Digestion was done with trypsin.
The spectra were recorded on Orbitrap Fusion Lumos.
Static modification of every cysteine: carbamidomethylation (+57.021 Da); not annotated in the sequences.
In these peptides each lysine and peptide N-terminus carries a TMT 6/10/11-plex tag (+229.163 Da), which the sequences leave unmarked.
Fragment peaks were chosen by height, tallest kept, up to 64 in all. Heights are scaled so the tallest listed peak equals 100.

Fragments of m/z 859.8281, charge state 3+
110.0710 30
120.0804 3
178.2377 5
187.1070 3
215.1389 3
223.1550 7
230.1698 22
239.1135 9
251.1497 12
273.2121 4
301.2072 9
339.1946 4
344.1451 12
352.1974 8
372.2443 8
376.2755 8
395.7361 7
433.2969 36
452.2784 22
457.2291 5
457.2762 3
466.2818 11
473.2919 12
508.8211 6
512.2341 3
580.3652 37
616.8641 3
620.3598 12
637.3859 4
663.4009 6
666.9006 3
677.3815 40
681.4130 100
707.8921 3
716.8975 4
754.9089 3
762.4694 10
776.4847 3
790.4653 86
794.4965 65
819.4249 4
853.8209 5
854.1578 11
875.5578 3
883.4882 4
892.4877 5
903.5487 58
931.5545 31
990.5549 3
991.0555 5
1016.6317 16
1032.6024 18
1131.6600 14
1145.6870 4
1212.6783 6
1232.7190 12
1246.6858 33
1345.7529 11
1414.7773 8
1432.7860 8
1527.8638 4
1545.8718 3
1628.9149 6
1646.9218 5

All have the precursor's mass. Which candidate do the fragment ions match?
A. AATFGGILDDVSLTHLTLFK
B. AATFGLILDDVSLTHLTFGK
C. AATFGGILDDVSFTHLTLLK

Selected: B, AATFGLILDDVSLTHLTFGK. Ion matches (b and y): 6 for A, 26 for B and 6 for C.

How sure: high, 99%
Fragment assignments: imm. H = 110.07 | imm. F = 120.08 | VS internal = 187.11 | LT internal = 215.14 | HL-CO internal = 223.16 | cleaved tag = 230.17 | TH internal = 239.11 | HL internal = 251.15 | a1 = 273.21 | b1 = 301.21 | LDD internal = 344.15 | LTH internal = 352.20 | b2 = 372.24 | y1 = 376.28 | y2 = 433.30 | ILDD internal = 457.23 | y6-H2O++ = 457.28 | y6++ = 466.28 | b3 = 473.29 | y3 = 580.37 | y9++ = 616.86 | b4 = 620.36 | y4-H2O = 663.40 | b5 = 677.38 | y4 = 681.41 | a6 = 762.47 | y5-H2O = 776.48 | b6 = 790.47 | y5 = 794.50 | precursor-H2O+++ = 853.82 | precursor-NH3+++ = 854.16 | a7 = 875.56 | b15-H2O++ = 883.49 | b15++ = 892.49 | b7 = 903.55 | y6 = 931.55 | b17-H2O++ = 990.55 | b17-H2O++ 13C = 991.06 | b8 = 1016.63 | y7 = 1032.60 | b9 = 1131.66 | y8 = 1145.69 | y9 = 1232.72 | b10 = 1246.69 | b11 = 1345.75 | b12-H2O = 1414.78 | b12 = 1432.79 | b13-H2O = 1527.86 | b13 = 1545.87 | b14-H2O = 1628.91 | b14 = 1646.92